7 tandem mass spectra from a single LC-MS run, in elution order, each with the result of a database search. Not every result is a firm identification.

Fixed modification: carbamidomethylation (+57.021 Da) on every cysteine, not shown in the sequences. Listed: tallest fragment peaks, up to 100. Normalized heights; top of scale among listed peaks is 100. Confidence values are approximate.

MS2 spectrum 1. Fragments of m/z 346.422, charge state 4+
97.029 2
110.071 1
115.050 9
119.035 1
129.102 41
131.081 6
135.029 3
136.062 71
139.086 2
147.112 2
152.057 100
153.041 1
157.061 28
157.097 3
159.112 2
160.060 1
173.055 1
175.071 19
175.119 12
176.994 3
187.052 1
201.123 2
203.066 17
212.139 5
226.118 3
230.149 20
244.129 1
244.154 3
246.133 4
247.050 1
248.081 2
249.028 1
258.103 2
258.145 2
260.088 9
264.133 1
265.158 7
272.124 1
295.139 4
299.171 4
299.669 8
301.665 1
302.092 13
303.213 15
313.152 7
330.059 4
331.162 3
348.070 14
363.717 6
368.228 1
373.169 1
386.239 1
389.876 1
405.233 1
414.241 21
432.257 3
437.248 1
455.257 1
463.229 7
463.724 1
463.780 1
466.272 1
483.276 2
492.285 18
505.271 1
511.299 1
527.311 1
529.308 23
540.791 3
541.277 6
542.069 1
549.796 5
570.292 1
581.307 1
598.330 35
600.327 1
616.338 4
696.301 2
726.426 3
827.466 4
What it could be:
- VSDGVTKS(+79.97)PEKR	99%
Formula: C54H96N17O23P
Monoisotopic mass: 1381.6603 Da
Neutral mass: 1381.659 Da
Order not shown by the fragments: V1-D3, G4-V5, T6-K7
Peaks accounted for: a2 159.112, y1 175.119, int. GVT 258.145, int. SDG 260.088, y4++ 265.158, int. DGV 272.124, y5-H3PO4++ 299.669, y2 303.213, y6-H3PO4++ 363.717, int. DGVT 373.169, int. GVTK 386.239, y3-H2O 414.241, y3 432.257, y7++ 463.229, y8-H3PO4++ 463.780, y9-H3PO4++ 492.285, y4-H2O 511.299, y4 529.308, y9++ 541.277, y10-H3PO4++ 549.796, y5-H3PO4 598.330, y5 696.301, y6-H3PO4 726.426, y7-H3PO4 827.466

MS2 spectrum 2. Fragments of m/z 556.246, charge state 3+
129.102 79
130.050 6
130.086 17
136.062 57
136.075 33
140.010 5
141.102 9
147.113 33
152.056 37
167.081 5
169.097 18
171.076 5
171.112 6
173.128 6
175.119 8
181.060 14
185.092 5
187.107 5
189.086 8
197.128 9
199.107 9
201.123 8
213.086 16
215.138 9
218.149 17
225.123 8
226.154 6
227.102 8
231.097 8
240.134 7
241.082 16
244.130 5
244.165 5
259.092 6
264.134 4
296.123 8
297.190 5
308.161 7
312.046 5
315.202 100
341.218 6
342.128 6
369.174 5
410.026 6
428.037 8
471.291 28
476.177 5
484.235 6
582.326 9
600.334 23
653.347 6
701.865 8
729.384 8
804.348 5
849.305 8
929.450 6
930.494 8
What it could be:
- ESS(+79.97)PEKEAEEGVPAK	80%
- ES(+79.97)SPEKEAEEGVPAK	20%
The peaks do not settle the modification site.
Neutral mass: 1665.716 Da
Peaks accounted for under the best match: y1-H2O 129.102, y1-NH3 130.086, y1 147.113, a2 189.086, y2-NH3 201.123, y2 218.149, y3-H2O 297.190, y3 315.202, y5 471.291, int. PEKE 484.235, y6-H2O 582.326, y6 600.334, b7-H2O 849.305, y9 929.450

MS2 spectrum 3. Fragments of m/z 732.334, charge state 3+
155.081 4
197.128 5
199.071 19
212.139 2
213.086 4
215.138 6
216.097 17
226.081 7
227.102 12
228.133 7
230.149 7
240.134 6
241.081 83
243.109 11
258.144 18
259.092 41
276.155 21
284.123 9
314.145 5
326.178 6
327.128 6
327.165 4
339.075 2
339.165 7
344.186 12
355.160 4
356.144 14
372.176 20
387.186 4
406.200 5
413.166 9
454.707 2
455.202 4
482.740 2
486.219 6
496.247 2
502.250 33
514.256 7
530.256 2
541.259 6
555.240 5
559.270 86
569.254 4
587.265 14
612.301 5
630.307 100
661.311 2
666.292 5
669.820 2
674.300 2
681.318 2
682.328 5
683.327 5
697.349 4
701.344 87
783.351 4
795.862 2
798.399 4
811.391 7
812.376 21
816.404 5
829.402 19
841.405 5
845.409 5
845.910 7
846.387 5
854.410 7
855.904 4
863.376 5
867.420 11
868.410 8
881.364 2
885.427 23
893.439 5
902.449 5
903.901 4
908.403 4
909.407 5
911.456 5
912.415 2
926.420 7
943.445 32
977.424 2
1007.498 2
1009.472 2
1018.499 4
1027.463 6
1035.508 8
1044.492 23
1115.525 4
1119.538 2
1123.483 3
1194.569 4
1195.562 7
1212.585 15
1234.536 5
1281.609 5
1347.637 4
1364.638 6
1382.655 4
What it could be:
- (+42.01)-SELNTKTS(+79.97)PATNQAAGPEEK	98%
Formula: C87H144N25O39P
Monoisotopic mass: 2193.9791 Da
Neutral mass: 2193.980 Da
Order not shown by the fragments: S1-E2, K6-T7, P17-E18, E19-K20
Peaks accounted for: int. GP 155.081, int. TK-H2O 212.139, int. NT 216.097, int. PE 227.102, int. LN 228.133, int. TK 230.149, b2-H2O 241.081, int. NQ 243.109, y2-H2O 258.144, b2 259.092, y2 276.155, int. GPE 284.123, int. NQA 314.145, int. AGPE 355.160, int. PEE 356.144, b3 372.176, y3-H2O 387.186, y8-H2O++ 406.200, int. GPEE 413.166, b4 486.219, y4 502.250, y5-H2O 541.259, y5 559.270, b5-H2O 569.254, b5 587.265, y6-H2O 612.301, y6 630.307, b6-H2O 697.349, y7 701.344, b14++ 783.351, y15-H2O++ 795.862, b7-H2O 798.399, y8-H2O 811.391, y8-NH3 812.376, b7 816.404, y8 829.402, y16-H2O++ 846.387, b8-H3PO4 885.427, y17-NH3++ 903.901, y17++ 912.415, y9-NH3 926.420, y9 943.445, y10-NH3 1027.463, y10 1044.492, y11 1115.525, y12-H2O 1194.569, y12-NH3 1195.562, y12 1212.585, b11-H2O 1234.536, y13-H3PO4 1281.609, y14-H3PO4 1382.655

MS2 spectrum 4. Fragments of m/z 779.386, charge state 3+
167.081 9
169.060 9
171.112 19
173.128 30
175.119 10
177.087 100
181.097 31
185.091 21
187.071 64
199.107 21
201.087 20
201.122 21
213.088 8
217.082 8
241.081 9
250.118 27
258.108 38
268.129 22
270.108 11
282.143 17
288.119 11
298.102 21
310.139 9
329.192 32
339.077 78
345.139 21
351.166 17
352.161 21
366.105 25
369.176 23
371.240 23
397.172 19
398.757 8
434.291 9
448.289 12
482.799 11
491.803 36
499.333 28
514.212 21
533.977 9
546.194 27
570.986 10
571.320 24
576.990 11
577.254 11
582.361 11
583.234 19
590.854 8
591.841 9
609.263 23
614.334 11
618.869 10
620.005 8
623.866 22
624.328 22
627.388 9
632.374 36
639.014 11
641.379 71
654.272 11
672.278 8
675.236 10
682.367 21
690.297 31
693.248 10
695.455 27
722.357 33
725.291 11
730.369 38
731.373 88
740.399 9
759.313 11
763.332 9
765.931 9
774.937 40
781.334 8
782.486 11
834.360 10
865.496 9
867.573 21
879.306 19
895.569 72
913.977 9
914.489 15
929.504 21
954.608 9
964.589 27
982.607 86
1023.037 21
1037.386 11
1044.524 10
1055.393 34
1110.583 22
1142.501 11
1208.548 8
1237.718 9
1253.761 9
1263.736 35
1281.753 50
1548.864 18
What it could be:
- ITRKPVTVSPTTPTS(+79.97)PTEGEAS	95%
Formula: C96H163N26O39P
Monoisotopic mass: 2335.1308 Da
Neutral mass: 2335.136 Da
Order not shown by the fragments: I1-R3, P5-V6, P10-T11, P13-S15, P16-E20, A21-S22
Peaks accounted for: y2 177.087, int. GEA 258.108, y3-H2O 288.119, y4-H2O 345.139, int. PTS(+79.97) 366.105, b3 371.240, b7++ 398.757, b8++ 448.289, b9-H2O++ 482.799, b9++ 491.803, b4 499.333, int. PTEGE 514.212, b11++ 590.854, b12-H2O++ 632.374, b12++ 641.379, y7-H2O 672.278, y7 690.297, int. PTS(+79.97)PTE 693.248, b6 695.455, y8-H3PO4 759.313, b15-H3PO4++ 774.937, a8 867.573, b8 895.569, b17-H2O++ 913.977, a9 954.608, b9-H2O 964.589, b9 982.607, y10-H2O 1037.386, y10 1055.393, a12 1253.761, b12-H2O 1263.736, b12 1281.753, b15-H3PO4 1548.864

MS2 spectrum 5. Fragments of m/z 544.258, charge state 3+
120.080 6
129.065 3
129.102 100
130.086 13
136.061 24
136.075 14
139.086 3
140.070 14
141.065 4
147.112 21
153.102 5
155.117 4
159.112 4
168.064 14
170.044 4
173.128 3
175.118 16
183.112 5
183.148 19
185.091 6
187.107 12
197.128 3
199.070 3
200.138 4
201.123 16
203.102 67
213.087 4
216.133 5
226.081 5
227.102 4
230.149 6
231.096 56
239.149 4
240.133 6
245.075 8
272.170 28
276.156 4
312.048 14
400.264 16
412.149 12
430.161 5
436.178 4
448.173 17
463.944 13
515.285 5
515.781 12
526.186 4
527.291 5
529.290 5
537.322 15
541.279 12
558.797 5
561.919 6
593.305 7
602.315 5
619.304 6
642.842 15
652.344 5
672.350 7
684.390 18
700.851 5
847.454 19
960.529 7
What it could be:
- TEVSSS(+79.97)IYFHKPR	85%
- TEVSS(+79.97)SIYFHKPR	15%
The peaks do not settle the modification site.
Formula: C70H108N19O24P
Monoisotopic mass: 1629.7552 Da
Neutral mass: 1629.752 Da
Order not shown by the fragments: T1-E2, V3-S6
Peaks accounted for under the best match: F immonium 120.080, Y immonium 136.075, y1 175.118, a2 203.102, b2-H2O 213.087, b2 231.096, y2 272.170, y3 400.264, y8-H3PO4++ 515.285, y4 537.322, y9-H3PO4++ 558.797, y10-H3PO4++ 602.315, y5 684.390, y6 847.454, y7 960.529

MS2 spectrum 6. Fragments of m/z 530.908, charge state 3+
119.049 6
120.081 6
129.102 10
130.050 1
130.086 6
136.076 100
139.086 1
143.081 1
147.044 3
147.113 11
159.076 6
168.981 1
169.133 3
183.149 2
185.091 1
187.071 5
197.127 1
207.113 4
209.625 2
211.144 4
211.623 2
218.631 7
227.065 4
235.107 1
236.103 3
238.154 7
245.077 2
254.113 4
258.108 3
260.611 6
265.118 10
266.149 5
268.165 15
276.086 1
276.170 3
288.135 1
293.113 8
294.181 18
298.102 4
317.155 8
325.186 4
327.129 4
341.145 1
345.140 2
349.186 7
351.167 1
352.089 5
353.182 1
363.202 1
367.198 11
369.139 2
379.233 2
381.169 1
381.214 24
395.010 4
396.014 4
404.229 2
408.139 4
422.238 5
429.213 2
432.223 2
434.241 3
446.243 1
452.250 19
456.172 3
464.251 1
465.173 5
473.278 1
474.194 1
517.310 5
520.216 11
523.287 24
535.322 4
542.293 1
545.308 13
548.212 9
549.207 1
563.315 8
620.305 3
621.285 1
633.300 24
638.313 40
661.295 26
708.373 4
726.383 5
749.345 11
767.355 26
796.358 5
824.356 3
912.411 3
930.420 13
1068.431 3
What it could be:
- LPSS(+79.97)PVYEDAASFK	65%
- LPS(+79.97)SPVYEDAASFK	30%
The peaks do not settle the modification site.
Neutral mass: 1589.702 Da
Peaks accounted for under the best match: F immonium 120.081, y1-H2O 129.102, y1-NH3 130.086, Y immonium 136.076, int. AA 143.081, y1 147.113, int. AS 159.076, int. PV-CO 169.133, a2 183.149, int. PS 185.091, int. DA 187.071, int. PV 197.127, int. SF-CO 207.113, b2 211.144, int. ED-H2O 227.065, int. SF 235.107, int. ED 245.077, int. DAA 258.108, int. YE-CO 265.118, y2-H2O 276.170, int. YE 293.113, y2 294.181, int. DAAS 345.140, int. PSS(+79.97) 352.089, y3-H2O 363.202, b4-H3PO4 367.198, y3 381.214, int. YED 408.139, y4-H2O 434.241, y4 452.250, b5-H3PO4 464.251, b4 465.173, y5 523.287, int. PSS(+79.97)PV 548.212, b6-H3PO4 563.315, y6-H2O 620.305, y6-NH3 621.285, a6 633.300, y6 638.313, b6 661.295, b7-H3PO4 726.383, y7-H2O 749.345, y7 767.355, a7 796.358, b7 824.356, y8-H2O 912.411, y8 930.420, b9 1068.431

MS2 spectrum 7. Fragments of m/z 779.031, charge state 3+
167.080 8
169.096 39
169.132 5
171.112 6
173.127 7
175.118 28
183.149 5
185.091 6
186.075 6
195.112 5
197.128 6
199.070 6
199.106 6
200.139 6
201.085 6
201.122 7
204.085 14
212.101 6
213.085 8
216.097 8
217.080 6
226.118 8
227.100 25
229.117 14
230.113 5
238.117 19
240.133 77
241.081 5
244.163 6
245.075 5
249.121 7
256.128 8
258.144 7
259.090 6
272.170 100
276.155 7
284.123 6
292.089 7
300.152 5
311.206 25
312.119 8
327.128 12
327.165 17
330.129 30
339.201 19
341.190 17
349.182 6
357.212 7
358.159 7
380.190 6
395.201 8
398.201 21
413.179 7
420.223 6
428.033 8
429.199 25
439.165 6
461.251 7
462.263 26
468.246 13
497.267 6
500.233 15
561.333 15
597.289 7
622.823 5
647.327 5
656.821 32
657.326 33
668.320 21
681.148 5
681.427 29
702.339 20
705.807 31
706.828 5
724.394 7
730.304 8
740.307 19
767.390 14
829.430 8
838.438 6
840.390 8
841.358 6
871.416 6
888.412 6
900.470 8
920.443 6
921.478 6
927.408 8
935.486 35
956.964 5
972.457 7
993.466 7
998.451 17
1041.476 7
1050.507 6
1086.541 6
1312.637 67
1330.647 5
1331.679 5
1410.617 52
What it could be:
- ASPAAVEEAVPEWASCLKS(+79.97)PR	98%
Formula: C98H156N27O35PS
Monoisotopic mass: 2334.0715 Da
Neutral mass: 2334.071 Da
Order not shown by the fragments: A1-P3, E7-V10, P11-W13, S15-K18
Peaks accounted for: y1 175.118, b3-H2O 238.117, int. PAA 240.133, b3 256.128, y2 272.170, int. AVE 300.152, int. EEA-H2O 312.119, b4 327.165, int. EEA 330.129, int. PAAV 339.201, y3-H3PO4 341.190, int. VEE 358.159, b5-H2O 380.190, b5 398.201, int. PEW 413.179, int. AVEE 429.199, y3 439.165, int. PAAVE 468.246, b6 497.267, int. PAAVEE 597.289, y11-H3PO4++ 656.821, y11-H3PO4++ M+1 657.326, y11++ 705.807, y7-H3PO4 829.430, y8-H3PO4 900.470, y16-H3PO4++ 920.443, y7 927.408, y8 998.451, y9-H3PO4 1086.541, y11-H3PO4 1312.637, y11 1410.617

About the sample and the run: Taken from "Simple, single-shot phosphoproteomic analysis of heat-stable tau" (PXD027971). The study covers Macaca mulatta and Rattus norvegicus. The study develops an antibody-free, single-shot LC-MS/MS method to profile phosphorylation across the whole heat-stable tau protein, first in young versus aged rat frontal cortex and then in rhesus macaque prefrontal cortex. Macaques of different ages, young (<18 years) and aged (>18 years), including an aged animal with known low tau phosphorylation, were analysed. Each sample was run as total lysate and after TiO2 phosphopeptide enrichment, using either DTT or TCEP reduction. Digested with trypsin. Mass spectrometer used: Q Exactive.